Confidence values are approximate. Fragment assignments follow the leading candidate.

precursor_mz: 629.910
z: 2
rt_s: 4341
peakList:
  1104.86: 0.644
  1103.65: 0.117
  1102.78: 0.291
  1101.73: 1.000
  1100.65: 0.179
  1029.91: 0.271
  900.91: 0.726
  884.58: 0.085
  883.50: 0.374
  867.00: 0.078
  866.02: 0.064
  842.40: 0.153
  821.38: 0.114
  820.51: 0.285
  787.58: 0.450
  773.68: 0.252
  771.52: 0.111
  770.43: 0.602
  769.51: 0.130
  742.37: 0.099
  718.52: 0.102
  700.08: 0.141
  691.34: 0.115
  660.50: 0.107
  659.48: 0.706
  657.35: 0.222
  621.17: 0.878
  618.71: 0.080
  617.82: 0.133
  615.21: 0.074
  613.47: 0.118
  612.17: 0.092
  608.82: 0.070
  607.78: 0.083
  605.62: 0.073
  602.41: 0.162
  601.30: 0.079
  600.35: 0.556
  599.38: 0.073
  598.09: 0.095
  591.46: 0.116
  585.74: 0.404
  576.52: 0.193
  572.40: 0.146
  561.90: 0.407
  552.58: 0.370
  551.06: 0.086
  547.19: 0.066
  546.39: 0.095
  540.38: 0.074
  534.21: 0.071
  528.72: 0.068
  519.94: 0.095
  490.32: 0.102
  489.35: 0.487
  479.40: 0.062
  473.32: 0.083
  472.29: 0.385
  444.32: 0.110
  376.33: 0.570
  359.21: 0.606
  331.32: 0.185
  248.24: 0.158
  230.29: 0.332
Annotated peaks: y1 +K[+229.1629] 376.33, y2 +L 489.35, y3 +L 602.41, y4 +G 659.48, y5 +Q 787.58, b1 +[+229.1629]-E 359.21, b2 +L 472.29, b3 +Q 600.35, b4 +G 657.35, b5 +L 770.43, b6 +L 883.50, y5-H2O 769.51, a1 331.32, a2 444.32, a3 572.40, prec-H2O(2+) 621.17, b2 isotope 473.32, y2 isotope 490.32, b3 isotope 601.30, y4 isotope 660.50, b5 isotope 771.52, b6 isotope 884.58
Candidates:
- [+229.1629]-ELQGLLK[+229.1629], probability 0.98
Molecular formula: C52[13C]8H105N11[15N]2O15 | Monoisotopic mass: 1257.8062 Da | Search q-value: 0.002

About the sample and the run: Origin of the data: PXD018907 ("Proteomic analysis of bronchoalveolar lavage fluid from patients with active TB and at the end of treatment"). Material from Homo sapiens was analysed. Conditions of this sample: material: bronchoalveolar lavage fluid supernatant; mixed groups: active TB pretreatment and end of treatment in one TMT set; extract: albumin and IgG depleted, C18 StageTip fractionated peptides; fraction: fraction 6. Digestion protease: trypsin. Which instrument and fragmentation? Orbitrap Fusion Lumos and CID. Fragment m/z values are accurate only to about 0.5.